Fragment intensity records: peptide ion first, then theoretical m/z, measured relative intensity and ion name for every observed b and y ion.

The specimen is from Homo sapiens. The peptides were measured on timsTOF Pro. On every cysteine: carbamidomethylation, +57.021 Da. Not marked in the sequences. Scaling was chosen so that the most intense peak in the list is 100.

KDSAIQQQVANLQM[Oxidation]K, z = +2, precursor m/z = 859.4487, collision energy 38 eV
• 294.1482=62 <y2>
• 402.1983=15 <b4>
• 422.2068=70 <y3>
• 515.2824=40 <b5>
• 535.2908=52 <y4>
• 643.3409=13 <b6>
• 649.3338=89 <y5>
• 720.3709=100 <y6>
• 771.3995=66 <b7>
• 819.4393=40 <y7>
• 899.4581=73 <b8>
• 947.4979=76 <y8>
• 998.5266=67 <b9>
• 1075.5564=91 <y9>
• 1296.6907=55 <b12>
• 1424.7493=13 <b13>

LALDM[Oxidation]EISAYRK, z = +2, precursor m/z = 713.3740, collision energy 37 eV
• 298.2125=32 <b3>
• 303.2139=24 <y2>
• 413.2395=54 <b4>
• 466.2773=50 <y3>
• 537.3143=46 <y4>
• 560.2748=20 <b5>
• 624.3464=100 <y5>
• 689.3174=42 <b6>
• 737.4304=87 <y6>
• 802.4015=35 <b7>
• 866.4730=33 <y7>
• 1013.5084=22 <y8>
• 1128.5354=46 <y9>
• 1241.6195=13 <y10>

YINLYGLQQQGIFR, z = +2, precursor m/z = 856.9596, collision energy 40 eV
• 277.1547=39 <b2>
• 322.1874=14 <y2>
• 391.1976=100 <b3>
• 435.2714=8 <y3>
• 492.2929=35 <y4>
• 504.2816=44 <b4>
• 620.3515=18 <y5>
• 667.3450=21 <b5>
• 724.3665=17 <b6>
• 748.4100=43 <y6>
• 837.4505=7 <b7>
• 876.4686=30 <y7>
• 965.5091=24 <b8>
• 989.5527=21 <y8>
• 1046.5741=31 <y9>
• 1209.6375=31 <y10>
• 1221.6262=14 <b10>
• 1278.6477=23 <b11>
• 1322.7216=14 <y11>
• 1391.7318=11 <b12>
• 1436.7645=4 <y12>

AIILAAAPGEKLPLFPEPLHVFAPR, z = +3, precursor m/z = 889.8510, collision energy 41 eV
• 272.1717=38 <y2>
• 298.2125=93 <b3>
• 343.2088=37 <y3>
• 363.7059=58 <y6^2>
• 411.2966=41 <b4>
• 468.7743=73 <y8^2>
• 482.3337=39 <b5>
• 490.2773=40 <y4>
• 518.3135=37 <b11^2>
• 553.3708=100 <b6>
• 574.8555=43 <b12^2>
• 581.8220=86 <y10^2>
• 589.3456=29 <y5>
• 623.3819=30 <b13^2>
• 624.4079=100 <b7>
• 655.3562=48 <y11^2>
• 721.4607=25 <b8>
• 726.4045=25 <y6>
• 760.4246=35 <y13^2>
• 816.9667=29 <y14^2>
• 839.4886=55 <y7>
• 866.5058=28 <b17^2>
• 881.0142=54 <y15^2>
• 907.5247=28 <b10>
• 936.5414=32 <y8>
• 945.5355=14 <y16^2>
• 971.5742=6 <b19^2>
• 974.0462=23 <y17^2>
• 1022.5726=37 <y18^2>
• 1035.6198=14 <b11>
• 1040.1036=41 <b20^2>
• 1058.0911=72 <y19^2>
• 1065.5840=22 <y9>
• 1089.6379=29 <b21^2>
• 1093.6096=44 <y20^2>
• 1129.1282=57 <y21^2>
• 1148.7037=21 <b12>
• 1162.6367=62 <y10>
• 1185.6703=47 <y22^2>
• 1242.2123=11 <y23^2>
• 1309.7052=13 <y11>
• 1358.8406=24 <b14>
• 1505.9091=24 <b15>
• 1519.8420=24 <y13>

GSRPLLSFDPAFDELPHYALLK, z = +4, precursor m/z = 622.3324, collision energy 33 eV
• 260.1969=33 <y2>
• 301.1619=33 <b3>
• 312.6950=51 <b6^2>
• 373.2809=28 <y3>
• 398.2146=36 <b4>
• 421.2502=43 <y7^2>
• 444.3181=24 <y4>
• 511.2987=100 <b5>
• 535.7851=29 <b10^2>
• 542.3135=40 <y9^2>
• 599.8270=22 <y10^2>
• 607.3813=18 <y5>
• 624.3828=55 <b6>
• 673.3611=65 <y11^2>
• 708.8797=38 <y12^2>
• 711.4148=94 <b7>
• 744.4403=12 <y6>
• 757.4061=35 <y13^2>
• 841.4930=49 <y7>
• 858.4832=26 <b8>
• 940.4705=16 <b17^2>
• 954.5771=19 <y8>
• 973.5101=43 <b9>
• 1083.6198=5 <y9>
• 1171.6309=23 <y20^2>
• 1198.6466=11 <y10>
• 1345.7151=5 <y11>

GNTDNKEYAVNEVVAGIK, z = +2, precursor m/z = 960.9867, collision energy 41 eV
• 273.1194=55 <b3>
• 317.2183=21 <y3>
• 388.1463=100 <b4>
• 388.2554=38 <y4>
• 487.3239=41 <y5>
• 502.1892=15 <b5>
• 586.3923=45 <y6>
• 630.2842=19 <b6>
• 715.4349=38 <y7>
• 759.3268=26 <b7>
• 829.4778=44 <y8>
• 922.3901=18 <b8>
• 928.5462=18 <y9>
• 993.4272=24 <b9>
• 999.5833=18 <y10>
• 1092.4956=38 <b10>
• 1162.6466=9 <y11>
• 1419.7842=33 <y13>

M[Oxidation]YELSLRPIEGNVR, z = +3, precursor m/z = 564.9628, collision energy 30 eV
• 311.1060=18 <b2>
• 392.7192=20 <y7^2>
• 440.1486=22 <b3>
• 445.2518=31 <y4>
• 470.7698=24 <y8^2>
• 527.3118=44 <y9^2>
• 553.2327=16 <b4>
• 560.2970=40 <b9^2>
• 570.8278=53 <y10^2>
• 574.2944=26 <y5>
• 627.3699=100 <y11^2>
• 691.8912=51 <y12^2>
• 773.4229=37 <y13^2>
• 784.4312=42 <y7>

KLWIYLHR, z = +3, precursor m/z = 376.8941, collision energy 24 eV
• 242.1863=53 <b2>
• 312.1779=30 <y2>
• 351.2083=39 <y5^2>
• 425.2619=66 <y3>
• 428.2656=21 <b3>
• 444.2480=70 <y6^2>
• 541.3497=50 <b4>
• 588.3253=100 <y4>
• 701.4093=89 <y5>
• 704.4130=25 <b5>
• 887.4886=28 <y6>

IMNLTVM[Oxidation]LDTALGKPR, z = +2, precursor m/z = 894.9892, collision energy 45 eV
• 272.1717=64 <y2>
• 359.1747=54 <b3>
• 400.2667=62 <y3>
• 457.2881=44 <y4>
• 472.2588=66 <b4>
• 570.3722=86 <y5>
• 573.3065=35 <b5>
• 641.4093=72 <y6>
• 672.3749=40 <b6>
• 742.4570=33 <y7>
• 819.4103=28 <b7>
• 857.4839=100 <y8>
• 932.4944=27 <b8>
• 970.5680=53 <y9>
• 1117.6034=50 <y10>
• 1216.6719=62 <y11>
• 1219.6061=46 <b11>
• 1317.7195=10 <y12>
• 1430.8036=37 <y13>
• 1517.8066=50 <b14>

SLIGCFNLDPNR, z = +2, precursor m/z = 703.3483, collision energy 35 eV
• 201.1234=74 <b2>
• 314.2074=47 <b3>
• 386.2146=78 <y3>
• 501.2416=100 <y4>
• 531.2595=24 <b5>
• 614.3256=42 <y5>
• 678.3279=19 <b6>
• 728.3686=40 <y6>
• 875.4370=40 <y7>
• 1020.4819=21 <b9>
• 1035.4677=9 <y8>
• 1092.4891=51 <y9>
• 1205.5731=40 <y10>

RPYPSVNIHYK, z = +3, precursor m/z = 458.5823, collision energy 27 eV
• 310.1761=49 <y2>
• 417.2245=100 <b3>
• 447.2350=35 <y3>
• 464.2560=30 <b8^2>
• 514.2772=47 <b4>
• 560.3191=18 <y4>
• 601.3093=44 <b5>
• 609.3193=20 <y10^2>
• 674.3621=48 <y5>
• 700.3777=18 <b6>
• 814.4206=21 <b7>
• 860.4625=44 <y7>
• 927.5047=24 <b8>